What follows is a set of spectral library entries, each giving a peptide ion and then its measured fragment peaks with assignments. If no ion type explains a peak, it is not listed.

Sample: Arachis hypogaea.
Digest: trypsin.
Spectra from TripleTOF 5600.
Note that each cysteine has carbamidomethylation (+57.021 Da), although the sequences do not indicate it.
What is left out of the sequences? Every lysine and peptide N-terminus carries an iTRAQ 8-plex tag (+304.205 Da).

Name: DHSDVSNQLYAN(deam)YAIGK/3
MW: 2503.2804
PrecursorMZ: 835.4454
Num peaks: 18
136.077 53 Y immonium
420.246 28 b1
429.718 25 b5++
451.311 39 y1
508.335 51 y2
530.253 42 b7++
557.299 28 b2
692.464 100 y4
759.361 69 b4
855.509 18 y5
858.417 29 b5
970.532 37 y6
1041.486 21 b7-H2O
1041.568 17 y7
1059.492 39 b7
1170.523 44 b8-NH3
1187.557 85 b8
1300.658 32 b9
Certainty: high
Also possible: DHSDVSNQLYANYAIGK with an M+1 precursor, very low